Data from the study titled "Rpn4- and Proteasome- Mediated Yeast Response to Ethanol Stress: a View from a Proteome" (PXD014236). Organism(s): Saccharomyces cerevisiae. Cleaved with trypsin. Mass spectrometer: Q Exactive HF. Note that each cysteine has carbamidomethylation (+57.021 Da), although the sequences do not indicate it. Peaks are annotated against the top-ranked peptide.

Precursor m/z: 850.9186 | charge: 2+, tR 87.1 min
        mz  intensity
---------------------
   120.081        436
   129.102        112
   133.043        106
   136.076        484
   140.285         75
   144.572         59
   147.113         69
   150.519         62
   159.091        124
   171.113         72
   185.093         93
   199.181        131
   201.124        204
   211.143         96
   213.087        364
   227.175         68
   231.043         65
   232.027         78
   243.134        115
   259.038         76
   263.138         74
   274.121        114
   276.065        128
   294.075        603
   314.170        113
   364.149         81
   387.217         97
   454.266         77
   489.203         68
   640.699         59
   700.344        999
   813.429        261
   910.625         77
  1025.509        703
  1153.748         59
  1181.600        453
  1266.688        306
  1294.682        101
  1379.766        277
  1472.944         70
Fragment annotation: [(294.075, "y2"), (387.217, "b3"), (700.344, "b6"), (813.429, "b7"), (1025.509, "b9"), (1181.600, "b11"), (1294.682, "b12"), (276.065, "y2-H2O"), (1266.688, "a12"), (171.113, "GL internal"), (185.093, "PD-CO internal"), (199.181, "LL-CO internal"), (211.143, "IP internal"), (213.087, "PD internal"), (227.175, "LL internal"), (274.121, "LC internal"), (133.043, "imm C(cam)")]
Call: VMRPTDIPDVGLLCD (99%)
Modifications: only the fixed ones
Elemental formula: C72H121N19O24S2
Calculated mass: 1699.8273 Da
Error: -2.8 ppm
Explained intensity: 62%
Cleavages seen: 7 of 14
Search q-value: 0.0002
Protein: Serine/threonine-protein phosphatase PP1-2 (GLC7, P32598)
Protein's organism: Saccharomyces cerevisiae
Termini: one end was not made by the enzyme
Residues the ladder does not order: V1-R3, P4-D6, P8-D9, V10-G11, C14-D15